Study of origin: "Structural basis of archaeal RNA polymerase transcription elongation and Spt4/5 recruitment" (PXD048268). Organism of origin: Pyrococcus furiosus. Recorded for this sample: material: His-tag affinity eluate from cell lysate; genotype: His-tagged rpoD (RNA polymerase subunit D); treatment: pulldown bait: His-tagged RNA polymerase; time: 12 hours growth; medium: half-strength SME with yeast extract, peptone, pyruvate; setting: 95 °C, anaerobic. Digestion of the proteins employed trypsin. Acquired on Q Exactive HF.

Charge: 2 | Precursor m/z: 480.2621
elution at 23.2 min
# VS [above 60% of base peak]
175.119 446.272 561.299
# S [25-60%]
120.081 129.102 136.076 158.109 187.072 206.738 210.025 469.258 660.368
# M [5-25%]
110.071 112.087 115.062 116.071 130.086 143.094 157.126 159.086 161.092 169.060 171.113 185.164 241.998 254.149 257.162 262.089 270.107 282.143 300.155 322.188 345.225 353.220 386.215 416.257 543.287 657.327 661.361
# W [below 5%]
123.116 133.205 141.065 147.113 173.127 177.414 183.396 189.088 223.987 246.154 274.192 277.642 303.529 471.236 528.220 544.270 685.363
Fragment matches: 175.119 is y1 | 345.225 is y3 | 446.272 is y4 | 561.299 is y5 | 660.368 is y6 | 187.072 is b2 | 300.155 is b3 | 257.162 is y2-NH3 | 543.287 is y5-H2O | 544.270 is y5-NH3 | 169.060 is b2-H2O | 282.143 is b3-H2O | 112.087 is immonium R-NH3
Likeliest peptide: EGLVDTAVR
P(correct): 99%
Next best: -
Molecular formula: C40H70N12O15 | Calculated mass: 958.5084 Da | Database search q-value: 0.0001 | Observed mass: 958.510 Da | Order not shown by the fragments: E1-G2, A7-V8